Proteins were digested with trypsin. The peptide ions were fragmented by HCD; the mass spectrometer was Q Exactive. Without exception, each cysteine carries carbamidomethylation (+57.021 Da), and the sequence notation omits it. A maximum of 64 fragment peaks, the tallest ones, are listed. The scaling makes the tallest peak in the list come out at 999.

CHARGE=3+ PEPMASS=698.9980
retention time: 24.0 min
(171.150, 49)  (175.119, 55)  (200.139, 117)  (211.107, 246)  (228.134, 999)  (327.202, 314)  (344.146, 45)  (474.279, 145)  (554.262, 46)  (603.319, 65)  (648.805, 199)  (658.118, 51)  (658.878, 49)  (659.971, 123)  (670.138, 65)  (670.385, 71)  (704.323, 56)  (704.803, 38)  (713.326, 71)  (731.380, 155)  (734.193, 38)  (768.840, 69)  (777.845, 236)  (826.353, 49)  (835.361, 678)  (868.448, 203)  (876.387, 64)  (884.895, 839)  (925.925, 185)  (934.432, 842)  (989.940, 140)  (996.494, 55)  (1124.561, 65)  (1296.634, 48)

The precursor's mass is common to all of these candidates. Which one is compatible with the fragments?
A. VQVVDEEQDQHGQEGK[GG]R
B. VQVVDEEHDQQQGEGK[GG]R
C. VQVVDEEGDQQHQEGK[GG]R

Candidate C, VQVVDEEGDQQHQEGK[GG]R. Ion types: b and y; matched: 12 for A, 11 for B and 14 for C.

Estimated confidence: 99%
Fragment matches: [(175.119, "y1"), (474.279, "y3"), (603.319, "y4"), (731.380, "y5"), (996.494, "y7"), (1124.561, "y8"), (648.805, "y10++"), (713.326, "y11++"), (777.845, "y12++"), (835.361, "y13++"), (884.895, "y14++"), (934.432, "y15++"), (228.134, "b2"), (327.202, "b3"), (704.323, "y11-H2O++"), (768.840, "y12-H2O++"), (826.353, "y13-H2O++"), (876.387, "y14-NH3++"), (925.925, "y15-NH3++"), (989.940, "y16-NH3++"), (211.107, "b2-NH3"), (200.139, "a2"), (344.146, "int(VDE)")]